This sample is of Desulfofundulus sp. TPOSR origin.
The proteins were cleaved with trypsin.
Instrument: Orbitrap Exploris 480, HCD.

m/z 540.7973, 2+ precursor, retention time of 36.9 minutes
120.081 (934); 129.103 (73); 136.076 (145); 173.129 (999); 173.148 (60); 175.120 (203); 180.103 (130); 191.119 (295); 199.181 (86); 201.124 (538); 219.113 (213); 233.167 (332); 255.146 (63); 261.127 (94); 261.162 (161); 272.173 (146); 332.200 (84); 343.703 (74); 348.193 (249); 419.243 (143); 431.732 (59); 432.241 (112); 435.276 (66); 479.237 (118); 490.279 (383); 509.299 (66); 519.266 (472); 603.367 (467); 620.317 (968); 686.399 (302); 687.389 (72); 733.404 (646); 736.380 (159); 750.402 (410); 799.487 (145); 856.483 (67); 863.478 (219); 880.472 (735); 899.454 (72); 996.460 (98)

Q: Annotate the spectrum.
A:
120.081	Imm-F
173.129	a2
175.120	y1
201.124	b2
233.167	int. LF-CO
261.162	int. LF
348.193	b3
431.732	y7-H2O²⁺
519.266	y4
620.317	y5
733.404	y6
880.472	y7

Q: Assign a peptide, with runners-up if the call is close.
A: SLFLTGWTR [99%]

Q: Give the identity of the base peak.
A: The ion a2 gives the peak at m/z 173.129; it corresponds to the first 2 residues (SL), charge 1+, minus CO.

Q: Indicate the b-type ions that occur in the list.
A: b2 and b3.

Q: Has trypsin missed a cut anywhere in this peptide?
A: No missed cleavages.